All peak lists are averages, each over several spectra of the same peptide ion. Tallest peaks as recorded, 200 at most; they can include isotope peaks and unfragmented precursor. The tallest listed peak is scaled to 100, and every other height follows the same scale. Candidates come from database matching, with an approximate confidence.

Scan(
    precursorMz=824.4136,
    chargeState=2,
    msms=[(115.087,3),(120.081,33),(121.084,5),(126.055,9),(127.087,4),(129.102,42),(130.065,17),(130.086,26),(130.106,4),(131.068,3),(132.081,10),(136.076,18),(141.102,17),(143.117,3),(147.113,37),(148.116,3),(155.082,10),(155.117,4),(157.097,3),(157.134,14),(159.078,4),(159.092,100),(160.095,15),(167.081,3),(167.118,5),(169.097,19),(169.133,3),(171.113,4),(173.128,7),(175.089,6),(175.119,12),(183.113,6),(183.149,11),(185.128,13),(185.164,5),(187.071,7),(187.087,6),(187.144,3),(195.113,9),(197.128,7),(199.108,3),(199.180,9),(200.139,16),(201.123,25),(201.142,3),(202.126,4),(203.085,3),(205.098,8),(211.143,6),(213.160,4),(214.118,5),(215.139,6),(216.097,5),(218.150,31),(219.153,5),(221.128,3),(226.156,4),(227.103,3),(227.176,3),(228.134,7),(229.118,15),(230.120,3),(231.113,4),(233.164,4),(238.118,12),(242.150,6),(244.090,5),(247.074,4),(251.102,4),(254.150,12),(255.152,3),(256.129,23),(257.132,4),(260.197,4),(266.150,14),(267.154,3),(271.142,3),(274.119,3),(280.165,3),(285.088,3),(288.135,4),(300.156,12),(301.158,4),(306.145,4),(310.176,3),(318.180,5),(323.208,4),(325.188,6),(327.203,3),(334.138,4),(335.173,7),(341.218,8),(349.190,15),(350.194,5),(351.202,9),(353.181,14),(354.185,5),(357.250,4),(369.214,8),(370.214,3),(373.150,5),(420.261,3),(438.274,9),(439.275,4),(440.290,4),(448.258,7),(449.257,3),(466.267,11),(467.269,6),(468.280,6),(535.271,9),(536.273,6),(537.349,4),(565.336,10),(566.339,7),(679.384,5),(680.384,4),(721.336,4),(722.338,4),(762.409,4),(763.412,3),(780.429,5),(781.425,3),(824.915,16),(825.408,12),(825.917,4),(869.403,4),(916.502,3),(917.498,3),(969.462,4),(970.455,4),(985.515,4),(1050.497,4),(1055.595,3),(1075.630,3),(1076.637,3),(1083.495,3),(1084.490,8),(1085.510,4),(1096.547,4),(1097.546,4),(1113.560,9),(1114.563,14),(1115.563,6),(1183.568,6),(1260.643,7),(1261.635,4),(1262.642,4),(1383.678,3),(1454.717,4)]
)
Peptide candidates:
- PPASLVNTFGEWMAK (near certain)
Chemical formula: C76H114N18O21S; Cleavages seen: 12 of 14; From protein: 2,3-bisphosphoglycerate-independent phosphoglycerate mutase (gpmI, P37689); Protein positions: 309-323; Species: Escherichia coli; Stretches of unproven order: G10-E11
Ions assigned:
120.08 → F immonium
121.08 → F immonium isotope
129.10 → y1-H2O
130.09 → y1-NH3
130.11 → y1-H2O isotope
147.11 → y1
148.12 → y1 isotope
159.09 → W immonium
160.10 → W immonium isotope
167.12 → a2
195.11 → b2
200.14 → y2-H2O
201.12 → y2-NH3
201.14 → y2-H2O isotope
202.13 → y2-NH3 isotope
218.15 → y2
219.15 → y2 isotope
238.12 → internal-PAS-H2O
256.13 → internal-PAS
257.13 → internal-PAS isotope
266.15 → b3
267.15 → b3 isotope
288.14 → internal-TFG-H2O
306.15 → internal-TFG
325.19 → a4
327.20 → internal-LVN
334.14 → internal-FGE
335.17 → b4-H2O
349.19 → y3
350.19 → y3 isotope
353.18 → b4
354.19 → b4 isotope
369.21 → internal-PASL
370.21 → internal-PASL isotope
373.15 → internal-GEW
438.27 → a5
439.28 → a5 isotope
448.26 → b5-H2O
449.26 → b5-H2O isotope
466.27 → b5
467.27 → b5 isotope
468.28 → internal-PASLV
535.27 → y4
536.27 → y4 isotope
565.34 → b6
566.34 → b6 isotope
679.38 → b7
721.34 → y6
762.41 → b8-H2O
763.41 → b8-H2O isotope
780.43 → b8
781.43 → b8 isotope
969.46 → y8
970.46 → y8 isotope
1083.50 → y9
1096.55 → b11-NH3
1097.55 → b11-NH3 isotope
1113.56 → b11

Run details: The analysed material came from Escherichia coli. Fragmentation type: HCD.